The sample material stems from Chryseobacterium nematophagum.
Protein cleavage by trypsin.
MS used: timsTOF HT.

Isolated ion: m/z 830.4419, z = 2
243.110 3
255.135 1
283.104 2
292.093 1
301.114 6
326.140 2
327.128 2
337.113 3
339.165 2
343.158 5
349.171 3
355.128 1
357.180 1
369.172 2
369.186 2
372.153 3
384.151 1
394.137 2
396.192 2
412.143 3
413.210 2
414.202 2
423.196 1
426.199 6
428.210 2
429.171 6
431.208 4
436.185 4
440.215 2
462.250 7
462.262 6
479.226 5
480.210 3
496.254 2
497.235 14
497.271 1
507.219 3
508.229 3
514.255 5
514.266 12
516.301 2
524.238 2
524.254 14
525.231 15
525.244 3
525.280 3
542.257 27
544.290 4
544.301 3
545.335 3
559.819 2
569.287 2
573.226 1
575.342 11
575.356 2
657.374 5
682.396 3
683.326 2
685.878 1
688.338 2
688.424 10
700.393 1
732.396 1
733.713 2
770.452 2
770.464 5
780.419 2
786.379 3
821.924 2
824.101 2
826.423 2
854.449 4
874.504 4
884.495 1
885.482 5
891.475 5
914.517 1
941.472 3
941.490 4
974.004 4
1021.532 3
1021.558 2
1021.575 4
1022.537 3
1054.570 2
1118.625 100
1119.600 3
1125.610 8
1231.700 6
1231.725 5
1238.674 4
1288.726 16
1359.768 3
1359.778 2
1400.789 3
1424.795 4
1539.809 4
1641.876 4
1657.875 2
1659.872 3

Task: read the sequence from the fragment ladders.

With a charge of 2+, the precursor at m/z 830.4419 amounts to 1658.869 Da as a neutral molecule.

y series | from C-terminus | start H2O + H+ (19.018):
y ion 349.171: +330.153 = a gap that this step does not resolve
y ion 462.262: +113.091 = L/I
y ion 575.342: +113.080 = L/I
y ion 688.424: +113.082 = L/I
y ion 874.504: +186.080 = W
y ion 1021.575: +147.071 = F
y ion 1118.625: +97.050 = P
y ion 1231.700: +113.075 = L/I
y ion 1288.726: +57.026 = G
y ion 1359.768: +71.042 = A
Remainder from the last y ion to MH+: 300.11 = a gap (could be H + Y, or N + W, in either order)

b ladder (N-terminus first), start = proton (1.007):
b ion 301.114: +300.107 = a gap (could be H + Y, or N + W, in either order)
b ion 372.153: +71.039 = A
b ion 429.171: +57.018 = G
b ion 542.257: +113.086 = L/I
b ion 786.379: +244.122 = a gap (could be F + P, or L/I + M, in either order)

The steps fix [gap 300.107]AGLPFWLLL[gap 330.153], where a mass stands for residues that they leave open. Read L as L or I.

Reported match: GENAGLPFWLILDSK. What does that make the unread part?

300.107 Da is GEN, whose residues add up to 300.107.
330.153 Da is DSK, whose residues add up to 330.154.
Total: 1658.867 Da calculated, 1658.869 Da from the precursor.

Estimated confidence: almost certain, 99%
Ion assignments:
243.110  int NAG
283.104  b3-H2O
301.114  b3
349.171  y3
355.128  b4-NH3
372.153  b4
412.143  b5-NH3
429.171  b5
431.208  int PFW
462.262  y4
514.266  a6
524.254  b6-H2O
525.231  b6-NH3
542.257  b6
544.290  int LPFW
559.819  y9 2+
575.342  y5
657.374  int PFWLI
688.424  y6
770.464  int PFWLIL
786.379  b8
821.924  p-NH3 2+
874.504  y7
1021.575  y8
1118.625  y9
1231.700  y10
1288.726  y11
1359.768  y12
1659.872  p